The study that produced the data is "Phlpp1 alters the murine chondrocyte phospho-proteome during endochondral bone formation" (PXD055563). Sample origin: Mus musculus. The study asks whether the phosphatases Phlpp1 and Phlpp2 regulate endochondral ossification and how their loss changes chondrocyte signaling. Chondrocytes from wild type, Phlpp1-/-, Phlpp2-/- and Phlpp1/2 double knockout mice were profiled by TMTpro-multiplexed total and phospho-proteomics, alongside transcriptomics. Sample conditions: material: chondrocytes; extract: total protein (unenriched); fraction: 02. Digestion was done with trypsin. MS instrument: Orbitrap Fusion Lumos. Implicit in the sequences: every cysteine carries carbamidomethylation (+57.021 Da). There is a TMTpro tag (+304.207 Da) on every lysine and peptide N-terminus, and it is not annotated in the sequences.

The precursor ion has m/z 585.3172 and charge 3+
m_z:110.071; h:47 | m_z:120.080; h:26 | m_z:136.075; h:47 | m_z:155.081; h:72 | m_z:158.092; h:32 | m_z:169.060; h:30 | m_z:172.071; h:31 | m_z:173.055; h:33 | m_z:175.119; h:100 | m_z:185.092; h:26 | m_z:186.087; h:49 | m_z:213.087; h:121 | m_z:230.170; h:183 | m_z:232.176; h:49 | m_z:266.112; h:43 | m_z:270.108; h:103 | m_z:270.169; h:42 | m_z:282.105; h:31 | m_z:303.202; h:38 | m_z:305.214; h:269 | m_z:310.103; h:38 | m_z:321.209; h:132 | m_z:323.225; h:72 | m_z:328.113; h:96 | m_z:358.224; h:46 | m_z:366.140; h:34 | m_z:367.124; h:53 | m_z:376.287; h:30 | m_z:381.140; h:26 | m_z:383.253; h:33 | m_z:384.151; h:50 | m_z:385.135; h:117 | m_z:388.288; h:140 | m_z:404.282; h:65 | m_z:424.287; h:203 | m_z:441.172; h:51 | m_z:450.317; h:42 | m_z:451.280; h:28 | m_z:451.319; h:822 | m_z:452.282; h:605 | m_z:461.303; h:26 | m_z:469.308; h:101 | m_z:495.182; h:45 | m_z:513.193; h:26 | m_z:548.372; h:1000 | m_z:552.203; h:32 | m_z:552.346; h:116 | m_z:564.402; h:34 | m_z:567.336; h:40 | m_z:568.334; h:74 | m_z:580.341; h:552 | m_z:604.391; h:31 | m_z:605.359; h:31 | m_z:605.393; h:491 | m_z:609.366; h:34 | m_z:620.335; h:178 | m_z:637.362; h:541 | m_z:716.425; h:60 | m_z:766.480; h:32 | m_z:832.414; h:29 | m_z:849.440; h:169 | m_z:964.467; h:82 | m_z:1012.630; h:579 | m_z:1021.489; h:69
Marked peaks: 451.319 y1 | 548.372 y2 | 605.393 y3 | 303.202 y3++ | 452.282 b1 | 580.341 b2 | 637.362 b3 | 849.440 b5 | 964.467 b6 | 1021.489 b7 | 716.425 y4-NH3 | 620.335 b3-NH3 | 832.414 b5-NH3 | 424.287 a1 | 552.346 a2 | 609.366 a3 | 155.081 int(GP) | 158.092 int(QG-CO) | 173.055 int(N(deam)G) | 185.092 int(PD-CO) | 186.087 int(QG) | 213.087 int(PD) | 270.108 int(GPD) | 328.113 int(PDN(deam)) | 385.135 int(GPDN(deam)) | 513.193 int(PDN(deam)GQ) | 120.080 immonium F | 305.214 whole tag
Peptide call: FQGPDN(deam)GQGPK - 99%
Modified residues: deamidation on N6; Chemical formula: C65[13C]14H122N16[15N]4O24; Error: +0.3 ppm; Cleavages seen: 9 of 10; Protein: Thioredoxin-like protein 1 (Txnl1, Q8CDN6); Position in protein: 182-192; Neutral mass: 1752.930 Da; Order not fixed by the main ion series: P4-D5